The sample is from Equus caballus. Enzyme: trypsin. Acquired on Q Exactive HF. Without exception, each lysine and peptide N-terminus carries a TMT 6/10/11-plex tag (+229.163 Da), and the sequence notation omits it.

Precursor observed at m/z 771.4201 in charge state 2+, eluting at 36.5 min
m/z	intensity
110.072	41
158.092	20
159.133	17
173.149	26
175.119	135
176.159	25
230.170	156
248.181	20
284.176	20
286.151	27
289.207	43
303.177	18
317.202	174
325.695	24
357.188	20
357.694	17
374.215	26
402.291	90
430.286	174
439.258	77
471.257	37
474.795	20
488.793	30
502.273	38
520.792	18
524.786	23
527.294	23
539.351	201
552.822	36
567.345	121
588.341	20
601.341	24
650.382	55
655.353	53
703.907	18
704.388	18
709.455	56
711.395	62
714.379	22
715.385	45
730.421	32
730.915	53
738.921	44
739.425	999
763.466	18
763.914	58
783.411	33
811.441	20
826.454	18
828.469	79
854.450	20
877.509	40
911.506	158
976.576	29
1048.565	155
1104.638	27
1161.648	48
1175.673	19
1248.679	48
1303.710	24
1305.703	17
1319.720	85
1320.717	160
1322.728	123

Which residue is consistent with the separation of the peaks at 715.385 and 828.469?
A residue mass of 113.084, that of leucine or isoleucine (L/I), matches the observed gap of 113.084.

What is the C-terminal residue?
Arginine, i.e. R.

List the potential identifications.
SLHM(ox)INVQAQR, 99%

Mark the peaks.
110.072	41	Imm-H
158.092	20	y1-NH3
159.133	17	?
173.149	26	?
175.119	135	y1
176.159	25	?
230.170	156	intact tag
248.181	20	?
284.176	20	?
286.151	27	y2-NH3
289.207	43	a1
303.177	18	y2
317.202	174	b1
325.695	24	?
357.188	20	y3-NH3
357.694	17	?
374.215	26	y3
402.291	90	a2
430.286	174	b2
439.258	77	?
471.257	37	b6²⁺
474.795	20	?
488.793	30	?
502.273	38	y4
520.792	18	b7²⁺
524.786	23	?
527.294	23	?
539.351	201	a3
552.822	36	?
567.345	121	b3
588.341	20	?
601.341	24	y5
650.382	55	b4-CH4SO
655.353	53	?
703.907	18	?
704.388	18	?
709.455	56	?
711.395	62	?
714.379	22	b4
715.385	45	y6
730.421	32	?
730.915	53	?
738.921	44	?
739.425	999	precursor-CH4SO²⁺
763.466	18	b5-CH4SO
763.914	58	?
783.411	33	?
811.441	20	y7-NH3
826.454	18	?
828.469	79	y7
854.450	20	?
877.509	40	b6-CH4SO
911.506	158	y8-CH4SO
976.576	29	b7-CH4SO
1048.565	155	y9-CH4SO
1104.638	27	b8-CH4SO
1161.648	48	y10-CH4SO
1175.673	19	b9-CH4SO
1248.679	48	?
1303.710	24	?
1305.703	17	?
1319.720	85	?
1320.717	160	?
1322.728	123	?